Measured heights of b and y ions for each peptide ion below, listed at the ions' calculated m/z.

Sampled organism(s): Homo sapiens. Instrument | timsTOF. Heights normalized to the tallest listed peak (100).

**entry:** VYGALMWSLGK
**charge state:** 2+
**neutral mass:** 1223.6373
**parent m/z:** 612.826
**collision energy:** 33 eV
> 204.134;27 = y2
> 317.218;43 = y3
> 320.160;70 = b3
> 391.198;20 = b4
> 404.250;10 = y4
> 504.282;17 = b5
> 590.330;97 = y5
> 721.370;23 = y6
> 834.454;56 = y7
> 905.491;18 = y8
> 962.513;100 = y9
> 1078.539;16 = b10
> 1125.576;27 = y10

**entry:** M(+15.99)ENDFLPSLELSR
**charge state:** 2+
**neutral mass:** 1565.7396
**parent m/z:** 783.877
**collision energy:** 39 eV
> 506.155;30 = b4
> 653.224;44 = b5
> 704.394;36 = y6
> 766.308;70 = b6
> 801.446;100 = y7
> 914.531;55 = y8
> 1061.599;49 = y9
> 1176.626;15 = y10
> 1290.669;44 = y11

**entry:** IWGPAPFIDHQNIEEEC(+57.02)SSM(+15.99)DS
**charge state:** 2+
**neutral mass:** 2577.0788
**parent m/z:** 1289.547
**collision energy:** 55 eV
> 368.112;100 = y3
> 525.282;41 = b5
> 542.176;7 = y5
> 702.207;6 = y6
> 769.403;21 = b7
> 831.250;6 = y7
> 960.292;12 = y8
> 1089.335;28 = y9

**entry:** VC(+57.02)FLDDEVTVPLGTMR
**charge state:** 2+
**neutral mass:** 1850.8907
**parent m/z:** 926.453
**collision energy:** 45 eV
> 260.106;37 = b2
> 407.175;56 = b3
> 464.229;39 = y4
> 520.259;65 = b4
> 577.313;28 = y5
> 674.365;77 = y6
> 773.434;45 = y7
> 874.482;100 = y8
> 879.355;70 = b7
> 973.550;53 = y9
> 978.424;97 = b8
> 1102.593;29 = y10
> 1275.593;34 = b11
> 1332.646;38 = y12

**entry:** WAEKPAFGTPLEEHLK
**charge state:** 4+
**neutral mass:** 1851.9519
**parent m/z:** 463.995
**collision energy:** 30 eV
> 260.197;56 = y2
> 397.256;56 = y3
> 515.261;18 = b4
> 526.298;61 = y4
> 585.811;61 = y10^2
> 655.341;93 = y5
> 683.351;77 = b6
> 768.425;100 = y6
> 797.388;8 = b14^2
> 830.420;54 = b7
> 865.478;48 = y7
> 887.441;46 = b8
> 966.525;40 = y8

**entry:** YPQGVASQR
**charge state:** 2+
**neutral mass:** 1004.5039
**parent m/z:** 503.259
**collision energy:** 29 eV
> 261.123;19 = b2
> 303.178;11 = y2
> 389.182;7 = b3
> 390.210;6 = y3
> 446.203;7 = b4
> 461.247;24 = y4
> 545.272;6 = b5
> 560.315;25 = y5
> 616.309;5 = b6
> 617.337;100 = y6
> 703.341;5 = b7
> 745.395;57 = y7
> 842.448;33 = y8

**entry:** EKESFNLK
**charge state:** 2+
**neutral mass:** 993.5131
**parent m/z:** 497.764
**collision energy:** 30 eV
> 374.240;15 = y3
> 387.187;29 = b3
> 474.219;18 = b4
> 521.308;29 = y4
> 608.340;20 = y5
> 737.383;100 = y6
> 848.415;38 = b7
> 865.478;38 = y7

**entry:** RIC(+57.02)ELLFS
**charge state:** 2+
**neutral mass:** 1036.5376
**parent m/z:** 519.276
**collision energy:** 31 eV
> 253.118;21 = y2
> 270.192;26 = b2
> 430.223;33 = b3
> 559.266;35 = b4
> 672.350;56 = b5
> 785.434;100 = b6
> 932.502;20 = b7